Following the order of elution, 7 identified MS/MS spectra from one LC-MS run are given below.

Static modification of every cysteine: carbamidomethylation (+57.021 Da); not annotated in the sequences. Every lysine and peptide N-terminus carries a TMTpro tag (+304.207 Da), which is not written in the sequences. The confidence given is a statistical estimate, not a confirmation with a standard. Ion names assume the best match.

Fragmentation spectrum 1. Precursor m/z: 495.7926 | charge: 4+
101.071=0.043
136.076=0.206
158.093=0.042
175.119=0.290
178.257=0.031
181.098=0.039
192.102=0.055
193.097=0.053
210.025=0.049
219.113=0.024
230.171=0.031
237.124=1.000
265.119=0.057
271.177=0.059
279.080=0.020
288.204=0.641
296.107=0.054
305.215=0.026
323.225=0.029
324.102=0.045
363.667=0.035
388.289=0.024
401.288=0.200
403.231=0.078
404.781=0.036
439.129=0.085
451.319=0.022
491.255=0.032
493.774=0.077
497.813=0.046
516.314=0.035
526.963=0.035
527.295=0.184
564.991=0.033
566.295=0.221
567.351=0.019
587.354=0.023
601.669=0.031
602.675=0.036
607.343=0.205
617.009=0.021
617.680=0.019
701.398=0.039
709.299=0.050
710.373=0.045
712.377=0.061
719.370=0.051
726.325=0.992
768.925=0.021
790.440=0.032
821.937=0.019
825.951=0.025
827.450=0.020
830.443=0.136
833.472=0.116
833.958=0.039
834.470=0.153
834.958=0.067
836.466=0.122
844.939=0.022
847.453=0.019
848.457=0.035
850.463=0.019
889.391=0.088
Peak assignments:
mz,ion
175.119,y1 +R
288.204,y2 +I
401.288,y3 +I
516.314,y4 +D
587.354,y5 +A
701.398,y6 +N
830.443,y7 +E
493.774,y8 2+ +R
404.781,b2 2+ +AK
497.813,b4 2+ +AD
790.440,b9 2+
527.295,b9 3+
564.991,b10 3+ +I
158.093,y1-NH3
271.177,y2-NH3
567.351,b5-NH3 2+
305.215,intact tag
Sequence: AKADRENADIIR [firm]
Molecular formula: C72[13C]14H148N22[15N]4O26 | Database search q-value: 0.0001 | Protein match: ATPase family AAA domain-containing protein 3A (Atad3a, Q925I1) | Protein positions: 196-207

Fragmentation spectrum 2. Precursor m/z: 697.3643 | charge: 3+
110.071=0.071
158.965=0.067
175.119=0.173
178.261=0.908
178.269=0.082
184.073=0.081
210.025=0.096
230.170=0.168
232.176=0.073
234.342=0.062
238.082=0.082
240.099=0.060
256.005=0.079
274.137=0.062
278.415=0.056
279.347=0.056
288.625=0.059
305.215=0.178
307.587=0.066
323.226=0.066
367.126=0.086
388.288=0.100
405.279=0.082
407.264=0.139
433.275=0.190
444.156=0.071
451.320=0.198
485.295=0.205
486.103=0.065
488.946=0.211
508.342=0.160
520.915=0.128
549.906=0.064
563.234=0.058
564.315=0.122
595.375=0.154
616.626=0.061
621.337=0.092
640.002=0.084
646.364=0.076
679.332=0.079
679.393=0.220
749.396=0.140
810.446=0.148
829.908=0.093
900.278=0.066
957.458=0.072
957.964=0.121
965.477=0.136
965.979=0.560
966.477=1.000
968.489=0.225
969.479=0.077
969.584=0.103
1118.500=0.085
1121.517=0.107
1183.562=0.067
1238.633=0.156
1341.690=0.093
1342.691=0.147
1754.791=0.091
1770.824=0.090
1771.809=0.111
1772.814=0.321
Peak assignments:
mz,ion
175.119,y1 +R
969.584,y5
485.295,y5 2+
1341.690,y8 +PCD
433.275,b1 +Q
564.315,b2 +M
621.337,b3 +G
749.396,b4 +Q
1121.517,b7 +PCD
405.279,a1
305.215,intact tag
1342.691,y8 M+1
Sequence: QMGQPCDAYQKR [good]
Molecular formula: C76[13C]14H146N22[15N]4O26S2 | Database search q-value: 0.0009 | Protein match: Desmoplakin (Dsp, E9Q557) | Protein positions: 142-153

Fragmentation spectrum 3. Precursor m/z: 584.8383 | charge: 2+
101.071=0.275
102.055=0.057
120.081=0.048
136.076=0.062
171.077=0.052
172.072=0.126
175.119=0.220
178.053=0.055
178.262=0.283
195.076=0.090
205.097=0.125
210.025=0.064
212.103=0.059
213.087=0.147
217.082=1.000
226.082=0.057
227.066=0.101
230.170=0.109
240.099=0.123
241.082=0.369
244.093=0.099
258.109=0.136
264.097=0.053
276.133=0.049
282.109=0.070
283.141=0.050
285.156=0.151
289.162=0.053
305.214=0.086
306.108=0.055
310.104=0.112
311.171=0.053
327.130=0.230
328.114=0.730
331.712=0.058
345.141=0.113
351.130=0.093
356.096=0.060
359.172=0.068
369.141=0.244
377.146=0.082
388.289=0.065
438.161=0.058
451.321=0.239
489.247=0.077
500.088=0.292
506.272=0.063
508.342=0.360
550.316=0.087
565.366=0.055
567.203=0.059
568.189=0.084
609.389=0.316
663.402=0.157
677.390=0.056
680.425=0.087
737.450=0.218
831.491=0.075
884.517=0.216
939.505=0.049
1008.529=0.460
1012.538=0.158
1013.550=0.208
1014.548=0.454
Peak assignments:
mz,ion
175.119,y1 +R
506.272,y4 +PAY
550.316,b3 +SAS
663.402,b4 +L
831.491,b6 +PA
489.247,y4-NH3
136.076,imm Y
305.214,intact tag
Sequence: SASLPAYR [good]
Molecular formula: C46[13C]7H86N12[15N]2O15 | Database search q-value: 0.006 | Protein match: Actin-binding LIM protein 3 (Ablim3, Q69ZX8) | Protein positions: 582-589

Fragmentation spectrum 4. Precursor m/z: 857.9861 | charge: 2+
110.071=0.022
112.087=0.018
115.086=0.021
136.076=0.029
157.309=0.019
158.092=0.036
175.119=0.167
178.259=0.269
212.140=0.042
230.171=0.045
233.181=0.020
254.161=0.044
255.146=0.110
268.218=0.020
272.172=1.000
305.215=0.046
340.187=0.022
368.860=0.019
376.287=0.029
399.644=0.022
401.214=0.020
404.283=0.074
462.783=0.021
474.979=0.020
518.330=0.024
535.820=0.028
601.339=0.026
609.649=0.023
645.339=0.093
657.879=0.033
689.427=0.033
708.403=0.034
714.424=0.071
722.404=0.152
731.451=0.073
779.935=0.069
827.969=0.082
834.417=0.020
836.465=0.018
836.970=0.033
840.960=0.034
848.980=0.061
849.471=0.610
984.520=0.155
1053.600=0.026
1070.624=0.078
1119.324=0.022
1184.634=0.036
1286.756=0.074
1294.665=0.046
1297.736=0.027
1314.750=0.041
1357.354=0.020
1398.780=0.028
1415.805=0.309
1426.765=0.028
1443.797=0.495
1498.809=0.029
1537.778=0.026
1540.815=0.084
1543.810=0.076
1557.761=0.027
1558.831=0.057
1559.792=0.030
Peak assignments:
mz,ion
175.119,y1 +R
272.172,y2 +P
401.214,y3 +E
645.339,y5 +MI
984.520,y8 +PLE
404.283,b1 +V
518.330,b2 +N
731.451,b4 +GR
1070.624,b7 +PLE
535.820,b7 2+
601.339,b8 2+ +M
1314.750,b9 +I
657.879,b9 2+
1443.797,b10 +E
722.404,b10 2+
158.092,y1-NH3
254.161,y2-H2O
255.146,y2-NH3
1294.665,y11-NH3
714.424,b4-NH3
462.783,b6-NH3 2+
1053.600,b7-NH3
1184.634,b8-NH3
1297.736,b9-NH3
1426.765,b10-NH3
376.287,a1
1286.756,a9
1415.805,a10
848.980,precursor-H2O 2+
849.471,precursor-NH3 2+
340.187,PLE internal
112.087,imm R-NH3
305.215,intact tag
Sequence: VNGRPLEMIEPR [firm]
Molecular formula: C68[13C]7H128N20[15N]2O21S | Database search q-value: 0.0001 | Protein match: Small ribosomal subunit protein uS9 (Rps16, P14131) | Protein positions: 34-45

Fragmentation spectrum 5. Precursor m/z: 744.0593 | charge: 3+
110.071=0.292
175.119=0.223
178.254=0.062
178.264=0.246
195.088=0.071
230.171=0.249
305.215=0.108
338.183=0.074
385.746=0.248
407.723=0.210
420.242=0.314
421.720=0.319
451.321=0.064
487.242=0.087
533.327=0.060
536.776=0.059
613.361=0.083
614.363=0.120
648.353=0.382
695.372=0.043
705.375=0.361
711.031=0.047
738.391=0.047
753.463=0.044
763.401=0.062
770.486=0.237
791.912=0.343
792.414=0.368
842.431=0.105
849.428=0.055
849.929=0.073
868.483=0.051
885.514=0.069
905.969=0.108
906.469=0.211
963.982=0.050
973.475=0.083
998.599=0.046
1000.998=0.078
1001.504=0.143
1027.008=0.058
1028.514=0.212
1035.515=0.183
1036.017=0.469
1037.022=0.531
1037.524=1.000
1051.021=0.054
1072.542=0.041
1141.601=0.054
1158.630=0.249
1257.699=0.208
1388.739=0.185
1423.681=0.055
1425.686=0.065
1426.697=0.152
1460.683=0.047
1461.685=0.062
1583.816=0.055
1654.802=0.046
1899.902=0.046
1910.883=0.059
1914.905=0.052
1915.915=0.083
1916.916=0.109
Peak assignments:
mz,ion
175.119,y1 +R
338.183,y2 +Y
770.486,y3 +K
385.746,y3 2+
885.514,y4 +D
998.599,y5 +L
1158.630,y6 +C
1257.699,y7 +V
1388.739,y8 +M
763.401,y9 2+ +H
791.912,y10 2+ +G
849.428,y11 2+ +D
905.969,y12 2+ +I
420.242,b1 +D
533.327,b2 +I
648.353,b3 +D
705.375,b4 +G
842.431,b5 +H
421.720,b5 2+
973.475,b6 +M
487.242,b6 2+
1072.542,b7 +V
536.776,b7 2+
1460.683,b10 +CLD
753.463,y3-NH3
868.483,y4-NH3
1141.601,y6-NH3
738.391,precursor-NH3 3+
195.088,GH internal
110.071,imm H
305.215,intact tag
792.414,y10 2+ M+1
849.929,y11 2+ M+1
906.469,y12 2+ M+1
1461.685,b10 M+1
Sequence: DIDGHMVCLDKYR [firm]
Molecular formula: C84[13C]14H158N22[15N]4O28S2 | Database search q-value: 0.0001 | Protein match: Phospholipid hydroperoxide glutathione peroxidase GPX4 (Gpx4, O70325) | Protein positions: 48-60

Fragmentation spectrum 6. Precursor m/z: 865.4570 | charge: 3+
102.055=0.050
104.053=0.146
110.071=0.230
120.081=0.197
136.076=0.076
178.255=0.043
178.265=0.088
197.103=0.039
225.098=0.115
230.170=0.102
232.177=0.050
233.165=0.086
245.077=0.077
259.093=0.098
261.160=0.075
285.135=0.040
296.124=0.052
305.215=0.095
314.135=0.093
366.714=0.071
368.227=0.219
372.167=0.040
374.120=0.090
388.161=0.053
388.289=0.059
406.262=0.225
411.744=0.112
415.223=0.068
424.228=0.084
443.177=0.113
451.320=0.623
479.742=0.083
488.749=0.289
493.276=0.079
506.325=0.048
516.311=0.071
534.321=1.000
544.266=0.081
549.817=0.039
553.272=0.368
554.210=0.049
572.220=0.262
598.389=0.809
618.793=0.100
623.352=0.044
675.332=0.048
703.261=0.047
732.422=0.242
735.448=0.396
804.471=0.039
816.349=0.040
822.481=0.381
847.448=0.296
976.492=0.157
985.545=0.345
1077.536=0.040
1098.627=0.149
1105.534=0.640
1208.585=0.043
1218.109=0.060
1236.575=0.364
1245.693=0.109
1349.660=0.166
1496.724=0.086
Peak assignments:
mz,ion
451.320,y1 +K
598.389,y2 +F
735.448,y3 +H
368.227,y3 2+
822.481,y4 +S
411.744,y4 2+
985.545,y5 +Y
493.276,y5 2+
1098.627,y6 +I
549.817,y6 2+
1245.693,y7 +F
623.352,y7 2+
406.262,b1 +T
534.321,b2 +Q
732.422,b4 +PT
847.448,b5 +D
976.492,b6 +E
1105.534,b7 +E
1236.575,b8 +M
1349.660,b9 +L
1496.724,b10 +F
804.471,y4-H2O
516.311,b2-H2O
506.325,a2
1077.536,a7
1208.585,a8
197.103,SH-CO internal
225.098,SH internal
233.165,LF-CO internal
245.077,DE internal
259.093,EE internal
261.160,LF internal
285.135,HF internal
296.124,PTD-H2O internal
314.135,PTD internal
372.167,SHF internal
374.120,DEE internal
388.161,YSH internal
443.177,PTDE internal
572.220,PTDEE internal
703.261,PTDEEM internal
102.055,imm E
104.053,imm M
110.071,imm H
120.081,imm F
136.076,imm Y
305.215,intact tag
Sequence: TQPTDEEMLFIYSHFK [firm]
Molecular formula: C107[13C]14H182N22[15N]4O34S | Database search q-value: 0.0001 | Protein match: Acyl-CoA-binding protein (Dbi, P31786) | Protein positions: 18-33

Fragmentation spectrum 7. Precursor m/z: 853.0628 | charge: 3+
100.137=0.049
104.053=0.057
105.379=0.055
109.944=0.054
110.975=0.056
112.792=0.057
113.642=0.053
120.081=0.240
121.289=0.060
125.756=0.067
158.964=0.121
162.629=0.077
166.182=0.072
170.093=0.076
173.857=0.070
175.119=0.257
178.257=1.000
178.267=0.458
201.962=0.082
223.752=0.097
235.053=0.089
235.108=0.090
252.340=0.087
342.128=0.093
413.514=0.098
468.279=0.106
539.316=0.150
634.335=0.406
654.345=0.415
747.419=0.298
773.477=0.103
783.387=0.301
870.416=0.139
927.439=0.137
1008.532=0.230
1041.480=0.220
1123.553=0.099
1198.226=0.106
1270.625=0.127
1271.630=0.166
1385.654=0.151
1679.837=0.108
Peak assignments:
mz,ion
175.119,y1 +R
634.335,y5
747.419,y6 +I
1008.532,y8 +NF
1123.553,y9 +D
1270.625,y10 +F
1385.654,y11 +D
468.279,b1 +Y
539.316,b2 +A
654.345,b3 +D
783.387,b4 +E
870.416,b5 +S
927.439,b6 +G
1041.480,b7 +N
104.053,imm M
120.081,imm F
1271.630,y10 M+1
Sequence: YADESGNMDFDNFISCLVR [firm]
Molecular formula: C104[13C]7H166N26[15N]2O37S2 | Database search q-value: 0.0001 | Protein match: Calpain small subunit 1 (Capns1, O88456) | Protein positions: 217-235

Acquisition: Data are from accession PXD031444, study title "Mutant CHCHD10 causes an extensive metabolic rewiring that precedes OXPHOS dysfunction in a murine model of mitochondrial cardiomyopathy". Organism(s): Mus musculus. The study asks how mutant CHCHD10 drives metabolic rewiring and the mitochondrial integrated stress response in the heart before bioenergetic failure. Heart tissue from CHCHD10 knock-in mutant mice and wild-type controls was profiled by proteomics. Sample details: material: heart. Proteins were proteolysed with trypsin. The instrument was Orbitrap Fusion Lumos, and the fragmentation method was HCD.